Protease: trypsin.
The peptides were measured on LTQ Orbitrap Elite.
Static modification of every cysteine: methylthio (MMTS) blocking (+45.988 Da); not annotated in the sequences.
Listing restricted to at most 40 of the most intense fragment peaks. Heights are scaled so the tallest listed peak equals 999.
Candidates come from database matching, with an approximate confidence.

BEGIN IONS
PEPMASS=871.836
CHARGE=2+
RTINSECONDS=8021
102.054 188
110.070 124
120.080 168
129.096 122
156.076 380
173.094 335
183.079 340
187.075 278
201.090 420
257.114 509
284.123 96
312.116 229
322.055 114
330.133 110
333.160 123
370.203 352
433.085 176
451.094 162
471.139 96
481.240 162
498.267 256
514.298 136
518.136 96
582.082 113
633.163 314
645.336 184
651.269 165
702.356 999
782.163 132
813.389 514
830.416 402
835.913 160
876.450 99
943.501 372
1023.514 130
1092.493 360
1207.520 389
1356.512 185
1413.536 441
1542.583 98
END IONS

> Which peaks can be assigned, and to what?
102.054 (a1) | 110.070 (imm H) | 120.080 (imm F) | 156.076 (y1) | 173.094 (a2) | 183.079 (b2-H2O) | 201.090 (b2) | 312.116 (b3-H2O) | 322.055 (int(GCD)) | 330.133 (b3) | 370.203 (y3) | 451.094 (int(EGCD)) | 481.240 (y4-NH3) | 498.267 (y4) | 518.136 (b5-H2O) | 633.163 (b6-H2O) | 645.336 (y5) | 702.356 (y6) | 782.163 (b7-H2O) | 813.389 (y7-NH3) | 830.416 (y7) | 943.501 (y8) | 1092.493 (y9) | 1207.520 (y10) | 1356.512 (y11) | 1413.536 (y12) | 1542.583 (y13)

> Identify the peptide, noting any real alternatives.
  EAEGCDCLQGFQLTH, 99%

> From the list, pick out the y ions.
y1, y3, y4, y5, y6, y7, y8, y9, y10, y11, y12 and y13.